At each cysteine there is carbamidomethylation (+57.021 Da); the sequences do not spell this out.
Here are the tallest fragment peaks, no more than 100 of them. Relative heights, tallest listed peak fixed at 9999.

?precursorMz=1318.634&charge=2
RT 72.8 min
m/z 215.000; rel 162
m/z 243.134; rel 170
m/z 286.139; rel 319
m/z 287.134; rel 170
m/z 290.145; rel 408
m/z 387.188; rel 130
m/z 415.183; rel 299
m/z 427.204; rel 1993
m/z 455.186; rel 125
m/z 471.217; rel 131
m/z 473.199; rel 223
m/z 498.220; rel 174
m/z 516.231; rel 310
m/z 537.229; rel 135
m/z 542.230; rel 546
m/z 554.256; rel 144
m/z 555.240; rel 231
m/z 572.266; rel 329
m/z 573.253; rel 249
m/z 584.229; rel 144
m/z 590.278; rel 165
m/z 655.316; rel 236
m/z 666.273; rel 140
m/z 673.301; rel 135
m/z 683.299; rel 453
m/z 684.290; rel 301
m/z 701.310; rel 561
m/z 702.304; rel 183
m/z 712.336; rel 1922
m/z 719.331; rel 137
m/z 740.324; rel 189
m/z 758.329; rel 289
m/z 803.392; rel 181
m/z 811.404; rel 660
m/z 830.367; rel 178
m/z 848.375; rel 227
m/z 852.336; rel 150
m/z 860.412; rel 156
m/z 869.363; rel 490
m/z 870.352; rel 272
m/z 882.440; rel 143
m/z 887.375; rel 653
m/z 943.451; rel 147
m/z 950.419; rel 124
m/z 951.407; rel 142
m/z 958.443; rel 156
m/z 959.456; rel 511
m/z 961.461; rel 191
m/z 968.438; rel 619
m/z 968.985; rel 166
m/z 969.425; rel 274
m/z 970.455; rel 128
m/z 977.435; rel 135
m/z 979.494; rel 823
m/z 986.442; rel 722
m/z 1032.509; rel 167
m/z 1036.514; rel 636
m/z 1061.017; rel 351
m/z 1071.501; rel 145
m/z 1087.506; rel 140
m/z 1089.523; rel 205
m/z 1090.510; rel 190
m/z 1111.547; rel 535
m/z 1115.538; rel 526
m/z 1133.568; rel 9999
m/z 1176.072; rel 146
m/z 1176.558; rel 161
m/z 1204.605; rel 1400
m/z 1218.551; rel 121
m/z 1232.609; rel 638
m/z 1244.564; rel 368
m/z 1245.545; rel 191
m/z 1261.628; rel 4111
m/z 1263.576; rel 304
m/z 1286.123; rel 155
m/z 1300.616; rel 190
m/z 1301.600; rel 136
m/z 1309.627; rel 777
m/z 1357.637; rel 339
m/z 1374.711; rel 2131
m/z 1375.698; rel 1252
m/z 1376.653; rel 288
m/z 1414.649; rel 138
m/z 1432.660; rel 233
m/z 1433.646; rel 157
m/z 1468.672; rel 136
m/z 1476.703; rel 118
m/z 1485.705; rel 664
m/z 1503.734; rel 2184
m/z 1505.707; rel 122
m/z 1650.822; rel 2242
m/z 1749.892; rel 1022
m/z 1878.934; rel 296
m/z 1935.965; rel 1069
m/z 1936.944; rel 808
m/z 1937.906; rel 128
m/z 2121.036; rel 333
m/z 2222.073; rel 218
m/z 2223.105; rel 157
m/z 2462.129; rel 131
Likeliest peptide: GDLETGQGEVFELGAPGPAVGLDHDR - 0.99
Mods: none | Share of listed intensity explained: 75% | Cleavages seen: 23 of 25 | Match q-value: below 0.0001 | From protein: Superoxide dismutase (Esi_0056_0049, D8LPY1) | Neutral mass: 2635.253 Da
Matched peaks:
243.134 → int. LE
286.139 → b3
287.134 → int. TGQ
290.145 → y2
387.188 → a4
415.183 → b4
427.204 → y3
498.220 → b5-H2O
516.231 → b5
542.230 → y4
555.240 → b6-H2O
573.253 → b6
655.316 → y5
683.299 → b7-H2O
684.290 → b7-NH3
701.310 → b7
712.336 → y6
740.324 → b8-H2O
758.329 → b8
811.404 → y7
869.363 → b9-H2O
870.352 → b9-NH3
882.440 → y8
887.375 → b9
958.443 → a10
968.438 → b10-H2O
979.494 → y9
986.442 → b10
1032.509 → y20^2
1036.514 → y10
1061.017 → y21^2
1111.547 → y22^2
1133.568 → y11
1176.072 → y23^2
1204.605 → y12
1232.609 → y24^2
1261.628 → y13
1309.627 → precursor-H2O^2
1357.637 → b13-H2O
1374.711 → y14
1414.649 → b14-H2O
1432.660 → b14
1650.822 → y16
1749.892 → y17
1878.934 → y18
1935.965 → y19
2121.036 → y21
2222.073 → y22
2462.129 → b25

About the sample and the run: Sample origin: Ectocarpus siliculosus. The sample: strain: Ec32; material: histones from isolated nuclei; extract: acid-extracted histones, SDS-PAGE gel band, protease digest. The enzyme used for digestion was trypsin. Fragmentation by HCD; spectra measured on Q Exactive HF-X.